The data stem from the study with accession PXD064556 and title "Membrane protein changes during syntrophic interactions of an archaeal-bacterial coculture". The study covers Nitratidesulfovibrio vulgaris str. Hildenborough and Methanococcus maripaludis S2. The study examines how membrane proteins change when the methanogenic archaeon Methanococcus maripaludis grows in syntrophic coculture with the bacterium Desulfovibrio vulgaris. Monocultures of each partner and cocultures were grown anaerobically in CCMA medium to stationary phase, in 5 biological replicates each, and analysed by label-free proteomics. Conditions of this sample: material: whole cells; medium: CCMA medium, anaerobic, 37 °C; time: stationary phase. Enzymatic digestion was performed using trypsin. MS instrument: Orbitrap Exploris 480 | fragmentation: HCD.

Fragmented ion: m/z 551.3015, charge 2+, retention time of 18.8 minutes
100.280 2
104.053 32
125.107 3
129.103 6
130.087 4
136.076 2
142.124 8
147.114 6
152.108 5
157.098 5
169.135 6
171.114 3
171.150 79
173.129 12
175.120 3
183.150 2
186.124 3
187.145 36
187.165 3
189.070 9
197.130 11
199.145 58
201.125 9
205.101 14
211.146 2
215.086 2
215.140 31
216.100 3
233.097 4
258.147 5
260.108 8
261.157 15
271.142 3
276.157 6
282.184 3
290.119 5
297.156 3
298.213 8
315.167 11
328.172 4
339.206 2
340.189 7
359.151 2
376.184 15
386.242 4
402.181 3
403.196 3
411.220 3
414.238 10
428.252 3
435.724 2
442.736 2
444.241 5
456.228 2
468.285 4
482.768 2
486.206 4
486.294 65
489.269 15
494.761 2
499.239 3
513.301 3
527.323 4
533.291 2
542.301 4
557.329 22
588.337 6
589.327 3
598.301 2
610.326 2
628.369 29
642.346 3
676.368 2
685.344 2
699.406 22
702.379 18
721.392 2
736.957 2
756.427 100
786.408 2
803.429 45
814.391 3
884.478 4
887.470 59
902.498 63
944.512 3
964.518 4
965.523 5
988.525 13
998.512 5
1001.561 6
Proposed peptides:
* LTMGAAAPIEK 90%
Modifications: none | Formula: C48H84N12O15S | Precursor mass error: -1.4 ppm | Share of listed intensity explained: 52% | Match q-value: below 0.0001 | Source protein: Large ribosomal subunit protein uL1 (rpl1, Q6M0L0) | Protein's organism: Methanococcus maripaludis | Measured neutral mass: 1100.588 Da | Residues the ladder does not order: P8-I9
Interpreted peaks:
756.427  y8+
486.294  y4+
887.470  y9+
187.145  a2+
104.053  immonium M
215.140  b2+
628.369  y6+
699.406  y7+
557.329  y5+
205.101  internal TM-CO
988.525  y10+
197.130  b2-H2O+
189.070  internal MG
260.108  internal MGA
340.189  internal PIE
276.157  y2+
129.103  y1-H2O+
147.114  y1+
444.241  y9++
258.147  y2-H2O+
290.119  internal TMG
542.301  parent-H2O++
233.097  internal TM
328.172  b3-H2O+
130.087  y1-NH3+
468.285  y4-H2O+
282.184  internal API
271.142  internal GAAA
211.146  internal PI
215.086  internal TM-H2O
435.724  y9-NH3++
456.228  b5-H2O+
183.150  internal PI-CO
598.301  b7-H2O+
494.761  y10++
Likely also present: VVVTNVIDNK (2+, m/z 550.82): b2+ 199.145, y2+ 261.157, b3+ 298.213, y3+ 376.184, y4+ 489.269, b5+ 513.301, y5+ 588.337, y6+ 702.379, y7+ 803.429, y8+ 902.498, y9+ 1001.561